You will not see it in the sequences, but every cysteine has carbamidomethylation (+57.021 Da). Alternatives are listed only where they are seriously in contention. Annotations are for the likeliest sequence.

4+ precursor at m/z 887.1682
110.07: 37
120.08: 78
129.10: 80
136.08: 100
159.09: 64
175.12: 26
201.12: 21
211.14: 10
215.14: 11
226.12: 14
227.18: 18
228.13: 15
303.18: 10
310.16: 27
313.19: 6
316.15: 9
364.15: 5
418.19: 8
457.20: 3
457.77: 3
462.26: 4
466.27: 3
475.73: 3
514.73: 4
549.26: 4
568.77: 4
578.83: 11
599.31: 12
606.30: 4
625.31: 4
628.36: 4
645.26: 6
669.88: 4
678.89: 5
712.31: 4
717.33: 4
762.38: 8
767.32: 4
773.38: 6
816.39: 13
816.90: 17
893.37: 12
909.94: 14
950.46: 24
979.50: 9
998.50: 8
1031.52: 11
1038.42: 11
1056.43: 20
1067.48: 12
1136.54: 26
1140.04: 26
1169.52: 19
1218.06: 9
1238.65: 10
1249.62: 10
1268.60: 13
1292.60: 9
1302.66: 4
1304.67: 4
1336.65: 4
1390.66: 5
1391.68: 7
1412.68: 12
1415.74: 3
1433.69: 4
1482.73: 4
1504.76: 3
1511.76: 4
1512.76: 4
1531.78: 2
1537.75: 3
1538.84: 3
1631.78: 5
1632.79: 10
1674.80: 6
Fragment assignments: y4 (462.26); y5 +H (599.31); y6 +Y (762.38); y8 +ST (950.46); y8^2 (475.73); y9 +W (1136.54); y9^2 (568.77); y10 +I (1249.62); y10^2 (625.31); y11 +Y (1412.68); y12 +V (1511.76); y13 +Y (1674.80); b6 (645.26); b8 +FT (893.37); b9 +Y (1056.43); b10 +L (1169.52); b11 +V (1268.60); b19^2 (1067.48); y1-H2O (129.10); b9-H2O (1038.42); internal LS (201.12); internal DLS (316.15); internal DFT (364.15); H immonium (110.07); F immonium (120.08); Y immonium (136.08); W immonium (159.09); y12 13C (1512.76)
Proposed sequence: ASFSHDFTYLVSGSEDKYVYIWSTYHDLSK, high, 90%
PTMs: none
Molecular formula: C165H229N37O51
Calculated mass: 3544.6463 Da
Mass error: -0.7 ppm
Bond coverage: 14 of 29
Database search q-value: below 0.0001
Taxon: Homo sapiens
Observed mass: 3544.644 Da
Stretches of unproven order: A1-D6, F7-T8, S12-K17, S23-T24, D27-K30

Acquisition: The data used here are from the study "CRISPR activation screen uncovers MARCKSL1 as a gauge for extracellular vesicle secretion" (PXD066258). The sample comes from Homo sapiens. Enzymatic digestion was performed using trypsin. Fragmentation method: HCD.